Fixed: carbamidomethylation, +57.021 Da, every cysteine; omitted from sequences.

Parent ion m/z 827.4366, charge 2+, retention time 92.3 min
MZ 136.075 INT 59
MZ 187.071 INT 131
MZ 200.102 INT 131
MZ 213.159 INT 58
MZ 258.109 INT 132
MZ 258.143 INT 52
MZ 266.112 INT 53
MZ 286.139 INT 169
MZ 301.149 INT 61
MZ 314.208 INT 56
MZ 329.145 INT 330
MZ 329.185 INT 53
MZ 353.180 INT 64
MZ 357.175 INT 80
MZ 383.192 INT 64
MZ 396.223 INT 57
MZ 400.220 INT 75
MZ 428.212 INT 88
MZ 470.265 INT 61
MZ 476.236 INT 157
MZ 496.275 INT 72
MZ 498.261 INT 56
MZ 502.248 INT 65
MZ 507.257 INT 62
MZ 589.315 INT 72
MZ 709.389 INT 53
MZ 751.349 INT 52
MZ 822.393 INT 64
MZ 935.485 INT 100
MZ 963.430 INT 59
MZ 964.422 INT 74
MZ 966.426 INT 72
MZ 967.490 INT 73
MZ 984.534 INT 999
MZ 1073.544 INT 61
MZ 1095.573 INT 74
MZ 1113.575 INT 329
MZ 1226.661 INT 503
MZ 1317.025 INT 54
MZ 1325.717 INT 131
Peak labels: 984.534 y9, 1226.661 y11, 329.145 b4, 1113.575 y10, 286.139 internal GEV, 476.236 y4, 258.109 internal AGE, 1325.717 y12, 187.071 internal GE, 200.102 b3, 428.212 b5, 357.175 internal AGEV, 400.220 a5, 1095.573 y10-H2O, 589.315 y5, 301.149 a4, 213.159 internal VL, 396.223 internal PANL, 258.143 y2-H2O
Putative peptide: AAGEVLEPANLLAEEK (high)
Modified residues: none
Calculated monoisotopic mass: 1652.8621 Da
Precursor error: -2.1 ppm
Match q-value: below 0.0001
Protein: V-type proton ATPase subunit D (ATP6V1D, Q9Y5K8)
Residues: 225-240
Species: Homo sapiens
Precursor neutral mass: 1652.859 Da
Residues whose order the peaks leave open: A1-G3, P8-L11, A13-K16

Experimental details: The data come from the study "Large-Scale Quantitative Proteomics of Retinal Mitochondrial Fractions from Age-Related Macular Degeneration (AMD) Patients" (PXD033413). Species of origin: Homo sapiens. Sample details: material: retinal pigment epithelium, organelle-enriched fraction; clinical group: no AMD (Minnesota Grading System stage 1). Peptides were generated by digestion with trypsin. The data come from Orbitrap Fusion Lumos.